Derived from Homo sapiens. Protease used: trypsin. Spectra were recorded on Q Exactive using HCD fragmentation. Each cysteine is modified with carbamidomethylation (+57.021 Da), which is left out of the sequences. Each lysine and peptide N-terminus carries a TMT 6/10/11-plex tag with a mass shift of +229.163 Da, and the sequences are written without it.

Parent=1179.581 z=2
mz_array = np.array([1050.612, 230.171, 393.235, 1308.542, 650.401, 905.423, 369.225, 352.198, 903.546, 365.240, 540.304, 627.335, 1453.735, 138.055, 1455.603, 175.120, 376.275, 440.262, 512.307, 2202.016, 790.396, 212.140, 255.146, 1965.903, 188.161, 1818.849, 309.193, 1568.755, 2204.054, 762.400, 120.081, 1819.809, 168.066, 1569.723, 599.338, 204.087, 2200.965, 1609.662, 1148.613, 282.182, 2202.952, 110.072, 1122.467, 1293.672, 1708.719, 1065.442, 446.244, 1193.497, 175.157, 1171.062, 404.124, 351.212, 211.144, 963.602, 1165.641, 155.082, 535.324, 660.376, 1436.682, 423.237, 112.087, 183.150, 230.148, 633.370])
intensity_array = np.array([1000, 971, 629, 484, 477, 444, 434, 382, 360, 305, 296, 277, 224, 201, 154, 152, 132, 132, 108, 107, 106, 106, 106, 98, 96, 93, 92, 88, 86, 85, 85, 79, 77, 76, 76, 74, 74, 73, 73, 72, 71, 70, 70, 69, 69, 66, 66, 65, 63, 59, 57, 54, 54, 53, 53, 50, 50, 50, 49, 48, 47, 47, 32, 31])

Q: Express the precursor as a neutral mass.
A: 2357.147 Da. Working: subtract the proton mass 1.00728 from the m/z, then multiply by 2.

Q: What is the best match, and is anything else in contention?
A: YFSYDCGADFPGVPLAPPR (secure, 99%)

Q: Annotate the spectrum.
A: 112.087: immonium R-NH3, 120.081: immonium F, 155.082: internal PG, 175.120: y1, 183.150: internal PL-CO, 211.144: internal PL, 230.171: intact tag, 255.146: y2-NH3, 282.182: internal PLA, 351.212: y3-H2O, 352.198: y3-NH3, 365.240: a1, 369.225: y3, 393.235: b1, 404.124: internal DCGA, 423.237: y4-NH3, 440.262: y4, 512.307: a2, 535.324: internal PGVPLA, 540.304: b2, 599.338: a3, 627.335: b3, 633.370: y6-NH3, 650.401: y6, 762.400: a4, 790.396: b4, 903.546: y9, 905.423: b5, 1050.612: y10, 1065.442: b6, 1122.467: b7, 1148.613: y11-NH3, 1165.641: y11, 1171.062: parent-NH3^2, 1193.497: b8, 1293.672: y13, 1308.542: b9, 1436.682: y14-NH3, 1453.735: y14, 1455.603: b10, 1568.755: y15, 1609.662: b12, 1818.849: y17, 1965.903: y18

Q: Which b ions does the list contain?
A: b1, b2, b3, b4, b5, b6, b7, b8, b9, b10 and b12.